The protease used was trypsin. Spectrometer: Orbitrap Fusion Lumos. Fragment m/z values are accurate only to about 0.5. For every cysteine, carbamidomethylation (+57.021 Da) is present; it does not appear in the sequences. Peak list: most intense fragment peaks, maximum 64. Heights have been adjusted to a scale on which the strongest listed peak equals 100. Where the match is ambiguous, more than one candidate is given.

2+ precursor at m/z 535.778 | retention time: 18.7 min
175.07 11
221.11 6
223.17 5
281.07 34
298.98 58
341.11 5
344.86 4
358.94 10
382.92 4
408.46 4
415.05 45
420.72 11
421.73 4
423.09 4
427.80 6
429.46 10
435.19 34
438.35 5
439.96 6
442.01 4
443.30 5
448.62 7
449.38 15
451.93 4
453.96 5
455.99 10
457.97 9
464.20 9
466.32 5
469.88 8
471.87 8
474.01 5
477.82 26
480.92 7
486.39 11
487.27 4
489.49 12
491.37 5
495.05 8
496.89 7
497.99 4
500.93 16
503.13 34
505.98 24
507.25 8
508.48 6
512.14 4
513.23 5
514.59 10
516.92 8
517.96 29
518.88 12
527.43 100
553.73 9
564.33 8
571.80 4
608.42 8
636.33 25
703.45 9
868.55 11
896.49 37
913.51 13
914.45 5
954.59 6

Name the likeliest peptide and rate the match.
VGGHREPYR - almost certain

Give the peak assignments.
y1 (175.07), y6^2 (429.46), y3 (435.19), y7^2 (457.97), y8^2 (486.39), b5 (507.25), y4 (564.33), b6 (636.33), b8 (896.49), y8-NH3 (954.59)

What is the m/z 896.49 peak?
Assignment for m/z 896.49: b8, i.e. the first 8 residues (VGGHREPY), charge 1+.